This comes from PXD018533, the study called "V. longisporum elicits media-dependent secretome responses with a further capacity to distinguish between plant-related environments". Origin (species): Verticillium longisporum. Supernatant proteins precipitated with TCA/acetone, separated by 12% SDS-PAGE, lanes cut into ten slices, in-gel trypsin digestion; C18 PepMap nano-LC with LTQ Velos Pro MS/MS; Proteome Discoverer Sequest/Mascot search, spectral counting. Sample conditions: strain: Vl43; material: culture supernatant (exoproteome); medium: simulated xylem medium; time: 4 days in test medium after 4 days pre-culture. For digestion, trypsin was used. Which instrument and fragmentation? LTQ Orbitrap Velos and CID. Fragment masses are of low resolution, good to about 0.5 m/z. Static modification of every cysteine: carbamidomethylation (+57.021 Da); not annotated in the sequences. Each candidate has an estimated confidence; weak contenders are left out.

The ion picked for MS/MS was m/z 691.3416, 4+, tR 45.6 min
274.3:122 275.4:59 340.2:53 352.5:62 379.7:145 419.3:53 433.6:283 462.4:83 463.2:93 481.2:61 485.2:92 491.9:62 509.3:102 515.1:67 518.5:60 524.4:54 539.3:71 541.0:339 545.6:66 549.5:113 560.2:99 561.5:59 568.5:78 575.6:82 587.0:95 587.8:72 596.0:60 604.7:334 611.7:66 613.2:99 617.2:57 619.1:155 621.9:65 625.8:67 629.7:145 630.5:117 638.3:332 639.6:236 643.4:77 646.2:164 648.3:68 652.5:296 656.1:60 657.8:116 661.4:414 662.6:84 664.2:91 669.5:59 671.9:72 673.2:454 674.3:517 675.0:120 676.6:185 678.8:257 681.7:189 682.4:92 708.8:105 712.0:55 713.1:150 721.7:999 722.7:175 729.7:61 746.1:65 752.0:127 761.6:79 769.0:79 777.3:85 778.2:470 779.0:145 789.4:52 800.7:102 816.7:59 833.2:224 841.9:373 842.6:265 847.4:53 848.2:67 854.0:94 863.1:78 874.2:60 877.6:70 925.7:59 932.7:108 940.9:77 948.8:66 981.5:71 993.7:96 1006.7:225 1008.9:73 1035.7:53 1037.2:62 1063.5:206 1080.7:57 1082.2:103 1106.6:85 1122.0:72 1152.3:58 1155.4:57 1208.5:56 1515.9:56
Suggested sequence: THLSAQIDDVQLGTDLYYPAGGHYK (near certain)
Formula: C124H184N32O40
Explained intensity: 35%
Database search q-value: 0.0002
Neutral mass: 2761.337 Da
Order taken from the database: T1-A5, T14-K25
Explained peaks: 721.7 is y_13 2+, 778.2 is y_14 2+, 661.4 is b_12 2+, 841.9 is y_15 2+, 541.0 is b_10 2+, 604.7 is b_11 2+, 638.3 is b_6, 652.5 is b_12-H2O 2+, 433.6 is b_8 2+, 1006.7 is y_18 2+, 1063.5 is b_10-NH3 or y_19 2+, 752.0 is y_20 3+, 462.4 is y_12 3+, 981.5 is b_9, 1080.7 is b_10, 1208.5 is b_11